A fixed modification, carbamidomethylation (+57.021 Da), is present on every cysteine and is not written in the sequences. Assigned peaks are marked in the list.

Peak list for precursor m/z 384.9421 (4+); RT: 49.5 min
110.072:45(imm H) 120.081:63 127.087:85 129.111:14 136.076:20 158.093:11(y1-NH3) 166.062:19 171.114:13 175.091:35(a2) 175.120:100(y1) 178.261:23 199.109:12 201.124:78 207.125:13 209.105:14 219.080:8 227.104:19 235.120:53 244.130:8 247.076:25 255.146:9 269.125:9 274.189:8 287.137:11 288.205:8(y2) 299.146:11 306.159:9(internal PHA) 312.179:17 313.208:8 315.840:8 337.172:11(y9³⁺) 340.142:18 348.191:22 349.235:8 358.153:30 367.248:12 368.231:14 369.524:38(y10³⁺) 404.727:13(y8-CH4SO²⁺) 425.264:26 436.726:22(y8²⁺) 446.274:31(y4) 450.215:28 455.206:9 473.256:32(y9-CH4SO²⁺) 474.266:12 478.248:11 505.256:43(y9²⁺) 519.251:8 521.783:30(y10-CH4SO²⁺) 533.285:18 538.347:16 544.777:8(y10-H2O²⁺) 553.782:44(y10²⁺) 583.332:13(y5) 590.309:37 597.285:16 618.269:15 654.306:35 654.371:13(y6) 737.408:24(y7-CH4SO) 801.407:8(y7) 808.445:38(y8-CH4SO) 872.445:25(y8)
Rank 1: AMDIPHAM(ox)AHGTIR
Confidence: 0.99
Alternative assignments: none found
Chemical formula: C64H105N21O19S2
Protein: Cysteine desulfurase (RHE_PD00222, Q79BF2)
Position in protein: 339-352
Protein's organism: Rhizobium etli
Precursor neutral mass: 1535.739 Da
Residues whose order the peaks leave open: A1-I4, G11-T12

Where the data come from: The biological material was derived from Rhizobium etli CFN 42. Experimental condition: strain: CFN42; material: bacteroids from root nodules; setting: symbiosis with Phaseolus vulgaris; time: 18 days post-inoculation. Proteolysis was carried out with trypsin. MS/MS on LTQ, fragmentation by HCD.